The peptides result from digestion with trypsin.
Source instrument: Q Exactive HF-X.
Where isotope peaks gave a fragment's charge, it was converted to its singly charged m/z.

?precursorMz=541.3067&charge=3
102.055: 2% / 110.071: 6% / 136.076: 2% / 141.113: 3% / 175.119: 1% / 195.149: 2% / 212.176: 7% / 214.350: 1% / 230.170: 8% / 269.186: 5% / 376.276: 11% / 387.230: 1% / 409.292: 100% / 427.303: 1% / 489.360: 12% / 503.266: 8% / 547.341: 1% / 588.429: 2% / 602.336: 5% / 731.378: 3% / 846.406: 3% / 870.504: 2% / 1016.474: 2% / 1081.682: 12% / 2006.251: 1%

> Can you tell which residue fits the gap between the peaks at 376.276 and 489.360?
Peak-to-peak difference 113.084; matches leucine or isoleucine (L/I), residue mass 113.084.

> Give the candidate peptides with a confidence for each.
(+229.16)-TGDVEDSTVLK(+229.16) [high]

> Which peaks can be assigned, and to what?
489.360 -> y2 | 376.276 -> y1 | 503.266 -> b3 | 230.170 -> intact tag | 602.336 -> b4 | 846.406 -> b6 | 731.378 -> b5 | 102.055 -> imm E | 1016.474 -> b8-H2O | 588.429 -> y3